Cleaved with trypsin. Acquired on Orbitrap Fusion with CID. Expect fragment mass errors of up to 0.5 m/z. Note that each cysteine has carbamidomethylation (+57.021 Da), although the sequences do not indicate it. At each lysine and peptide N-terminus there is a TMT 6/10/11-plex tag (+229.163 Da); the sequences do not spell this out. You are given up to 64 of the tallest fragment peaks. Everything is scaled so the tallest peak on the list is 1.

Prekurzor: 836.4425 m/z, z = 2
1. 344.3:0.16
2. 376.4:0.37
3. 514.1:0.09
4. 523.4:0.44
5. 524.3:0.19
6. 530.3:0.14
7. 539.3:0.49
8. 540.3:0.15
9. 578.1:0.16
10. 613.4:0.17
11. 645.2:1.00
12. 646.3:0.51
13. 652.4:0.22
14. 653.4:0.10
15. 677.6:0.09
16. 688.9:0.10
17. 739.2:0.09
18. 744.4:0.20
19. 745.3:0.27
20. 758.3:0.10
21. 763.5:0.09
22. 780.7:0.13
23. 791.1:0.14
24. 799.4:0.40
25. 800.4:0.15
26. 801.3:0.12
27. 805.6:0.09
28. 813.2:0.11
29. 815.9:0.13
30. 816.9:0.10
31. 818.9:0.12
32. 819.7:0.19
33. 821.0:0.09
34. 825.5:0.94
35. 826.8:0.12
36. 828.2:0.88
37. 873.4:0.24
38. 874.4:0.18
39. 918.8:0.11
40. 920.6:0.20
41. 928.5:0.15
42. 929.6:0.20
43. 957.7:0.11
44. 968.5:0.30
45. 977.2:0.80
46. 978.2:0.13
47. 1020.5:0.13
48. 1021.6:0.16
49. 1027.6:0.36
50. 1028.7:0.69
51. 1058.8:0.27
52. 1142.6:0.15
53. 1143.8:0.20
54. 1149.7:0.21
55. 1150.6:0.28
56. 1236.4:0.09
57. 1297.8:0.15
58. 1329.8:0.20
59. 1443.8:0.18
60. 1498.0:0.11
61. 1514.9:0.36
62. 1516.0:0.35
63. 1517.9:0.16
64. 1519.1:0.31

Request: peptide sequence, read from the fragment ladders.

Precursor neutral mass is 1670.870 Da (m/z 836.4425, charge state 2+).

y ions, from the C-terminus, starting at water plus a proton (19.018):
y1 376.4: +357.4 = K(+229.16)
y2 523.4: +147.0 = F
y3 652.4: +129.0 = E
y4 799.4: +147.0 = F
y5 928.5: +129.1 = E
y6 1027.6: +99.1 = V
y7 1142.6: +115.0 = D
How far from the last y ion to MH+? 529.3 = possibly H + Y, or N + W, after taking off the terminal +229.16 (order not shown)

The b-ion series, read from the N-terminus, with a start of 1.007 (one proton):
b1 344.3: +343.3 = N with the terminal +229.16
b2 530.3: +186.0 = W
b3 645.2: +114.9 = D
b4 744.4: +99.2 = V
b5 873.4: +129.0 = E
b6 1020.5: +147.1 = F
b7 1149.7: +129.2 = E
Step from the final b ion to the whole peptide (MH+ - H2O): 504.2 = possibly F + K(+229.16), or K(+229.16) + M(+15.99) (order not shown)

Peptide matched to the spectrum: NWDVEFEFK, computed mass 1670.871 Da.

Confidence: 99%
Annotation: b1 = 344.3, y1 = 376.4, y2 = 523.4, y2 M+1 = 524.3, b2 = 530.3, b3 = 645.2, b3 M+1 = 646.3, y3 = 652.4, y3 M+1 = 653.4, b4 = 744.4, y4 = 799.4, y4 M+1 = 800.4, b5 = 873.4, y5 = 928.5, b6 = 1020.5, y6 = 1027.6, y7 = 1142.6, b7 = 1149.7